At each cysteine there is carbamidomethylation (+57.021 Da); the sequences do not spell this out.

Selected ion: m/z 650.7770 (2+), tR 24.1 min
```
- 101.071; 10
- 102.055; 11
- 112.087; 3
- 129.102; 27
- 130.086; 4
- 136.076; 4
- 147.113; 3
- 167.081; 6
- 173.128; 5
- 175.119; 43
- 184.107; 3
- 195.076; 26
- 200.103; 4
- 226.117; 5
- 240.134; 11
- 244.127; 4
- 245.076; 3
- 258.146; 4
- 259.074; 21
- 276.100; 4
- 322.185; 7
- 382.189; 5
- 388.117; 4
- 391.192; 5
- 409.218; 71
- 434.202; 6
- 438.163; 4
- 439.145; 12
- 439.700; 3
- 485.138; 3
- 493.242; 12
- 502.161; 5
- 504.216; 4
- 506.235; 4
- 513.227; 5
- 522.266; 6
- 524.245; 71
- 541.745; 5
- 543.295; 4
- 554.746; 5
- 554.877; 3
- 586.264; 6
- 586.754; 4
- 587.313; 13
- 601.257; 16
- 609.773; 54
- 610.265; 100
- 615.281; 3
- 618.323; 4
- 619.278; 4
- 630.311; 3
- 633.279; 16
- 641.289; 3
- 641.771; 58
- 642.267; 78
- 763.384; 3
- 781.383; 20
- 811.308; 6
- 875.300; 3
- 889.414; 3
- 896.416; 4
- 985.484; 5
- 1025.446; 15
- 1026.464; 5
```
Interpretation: QM(+15.99)EDEKN(+0.98)SFR
Probability correct: 99%
Elemental formula: C52H81N15O22S
Theoretical neutral mass: 1299.5401 Da
Matched intensity: 56%
Backbone bonds with an ion: 8 of 9
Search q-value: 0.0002
Neutral mass: 1299.539 Da
Residues whose order the peaks leave open: E5-K6
Fragment ions:
mz,ion
101.071,a1
102.055,Imm-E
112.087,Imm-R-NH3
175.119,y1
240.134,int. EK-H2O
244.127,int. KN(+0.98)
245.076,int. ED
258.146,int. EK
259.074,b2-NH3
276.100,b2
322.185,y2
382.189,y6-H2O(2+)
388.117,b3-NH3
391.192,y6(2+)
409.218,y3
438.163,b7-NH3(2+)
439.700,y7-H2O(2+)
502.161,b4-H2O
504.216,y8-H2O(2+)
506.235,y4-H2O
513.227,y8(2+)
524.245,y4
554.746,y9-CH4SO(2+)
586.754,y9(2+)
641.771,precursor-H2O(2+)
642.267,precursor-NH3(2+)
763.384,y6-H2O
781.383,y6
875.300,b7-NH3
896.416,y7
1025.446,y8

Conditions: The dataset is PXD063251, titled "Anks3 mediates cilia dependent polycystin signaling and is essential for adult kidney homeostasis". The sample was obtained from Mus musculus. Sample details: strain: Pkd1 flox/flox; Pax8rtTA; TetOCre; material: primary kidney cell culture; extract: anti-Anks3 immunoprecipitate, 75 kDa gel band. Protein cleavage by trypsin. The mass spectrometer used for acquisition was Q Exactive Plus.